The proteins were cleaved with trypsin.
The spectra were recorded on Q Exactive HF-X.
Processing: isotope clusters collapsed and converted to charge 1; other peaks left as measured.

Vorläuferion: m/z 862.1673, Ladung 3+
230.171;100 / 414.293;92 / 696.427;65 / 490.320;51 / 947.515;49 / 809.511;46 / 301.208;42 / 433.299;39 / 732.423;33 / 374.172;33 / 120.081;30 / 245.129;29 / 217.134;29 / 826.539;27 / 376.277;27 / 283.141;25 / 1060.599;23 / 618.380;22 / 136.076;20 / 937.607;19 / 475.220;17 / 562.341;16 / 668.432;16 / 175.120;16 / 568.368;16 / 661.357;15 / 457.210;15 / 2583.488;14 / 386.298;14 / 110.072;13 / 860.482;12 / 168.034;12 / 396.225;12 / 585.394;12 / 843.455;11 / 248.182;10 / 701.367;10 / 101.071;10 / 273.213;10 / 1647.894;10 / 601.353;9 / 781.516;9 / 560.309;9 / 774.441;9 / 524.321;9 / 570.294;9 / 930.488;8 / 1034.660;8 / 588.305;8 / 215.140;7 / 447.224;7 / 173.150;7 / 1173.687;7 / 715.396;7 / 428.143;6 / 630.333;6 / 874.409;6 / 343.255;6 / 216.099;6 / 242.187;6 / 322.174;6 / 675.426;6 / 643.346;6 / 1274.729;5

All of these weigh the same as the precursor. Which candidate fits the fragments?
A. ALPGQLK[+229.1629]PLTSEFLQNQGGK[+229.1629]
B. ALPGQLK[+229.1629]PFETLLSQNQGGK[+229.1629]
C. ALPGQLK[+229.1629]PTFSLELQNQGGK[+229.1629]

Selected: B, ALPGQLK[+229.1629]PFETLLSQNQGGK[+229.1629].

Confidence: 99%
Labelled peaks: 230.17 -> cleaved tag, 490.32 -> y3, 947.52 -> y7, 433.30 -> y2, 732.42 -> y5, 374.17 -> int. PFE, 120.08 -> immonium F, 376.28 -> y1, 283.14 -> int. PGQ, 1060.60 -> y8, 618.38 -> y4, 937.61 -> b7, 475.22 -> int. PFET, 562.34 -> b6-H2O, 860.48 -> y6, 396.23 -> int. LPGQ, 843.46 -> y6-NH3, 101.07 -> immonium Q, 1647.89 -> y13, 601.35 -> y4-NH3, 930.49 -> y7-NH3, 1034.66 -> b8, 588.31 -> int. PFETL, 1173.69 -> y9, 715.40 -> y5-NH3, 1274.73 -> y10